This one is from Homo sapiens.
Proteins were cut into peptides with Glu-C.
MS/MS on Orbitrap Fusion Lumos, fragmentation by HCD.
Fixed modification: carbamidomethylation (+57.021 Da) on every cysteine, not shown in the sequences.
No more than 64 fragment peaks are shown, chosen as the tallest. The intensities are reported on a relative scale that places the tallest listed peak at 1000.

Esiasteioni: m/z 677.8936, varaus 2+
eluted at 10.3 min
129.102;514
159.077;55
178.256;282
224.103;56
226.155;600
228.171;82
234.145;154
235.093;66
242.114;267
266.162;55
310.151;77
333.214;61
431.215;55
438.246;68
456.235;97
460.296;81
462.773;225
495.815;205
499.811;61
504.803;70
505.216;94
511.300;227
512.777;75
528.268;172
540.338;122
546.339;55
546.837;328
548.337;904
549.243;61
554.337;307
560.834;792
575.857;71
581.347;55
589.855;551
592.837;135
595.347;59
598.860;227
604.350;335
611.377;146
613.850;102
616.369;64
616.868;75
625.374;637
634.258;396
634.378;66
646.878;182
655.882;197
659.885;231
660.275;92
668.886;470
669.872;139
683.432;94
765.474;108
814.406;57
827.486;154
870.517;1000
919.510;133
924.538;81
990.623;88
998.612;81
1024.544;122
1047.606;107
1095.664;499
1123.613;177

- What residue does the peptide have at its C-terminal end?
  Serine (S).

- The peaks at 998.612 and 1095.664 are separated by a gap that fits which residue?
  The spacing comes out at 97.052. That corresponds to proline (P), residue mass 97.053.

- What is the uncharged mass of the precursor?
  Multiplying (m/z − 1.00728) by 2 gives a neutral mass of 1353.773 Da.

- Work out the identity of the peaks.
  870.517 = y(9), 998.612 = y(10), 499.811 = y(10)^2, 1095.664 = y(11), 548.337 = y(11)^2, 598.860 = y(12)^2, 159.077 = b(2), 504.803 = b(10)^2, 554.337 = b(11)^2, 589.855 = b(12)^2, 625.374 = b(13)^2, 242.114 = b(3)-H2O, 581.347 = b(12)-NH3^2, 616.369 = b(13)-H2O^2, 668.886 = precursor-H2O^2, 226.155 = internal PK, 616.868 = b(13)-H2O^2+i

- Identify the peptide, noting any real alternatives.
  GTTPKPKRAAVAAS
Estimated probability: 0.99

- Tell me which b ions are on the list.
  b2, b10, b11, b12 and b13.

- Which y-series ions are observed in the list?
  y9, y10, y11 and y12.

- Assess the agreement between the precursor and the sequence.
  -0.1 ppm, based on a calculated m/z of 677.8937.

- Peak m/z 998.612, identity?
  The ion observed at m/z 998.612 is y(10). It represents the last 10 residues (KPKRAAVAAS), charge 1+.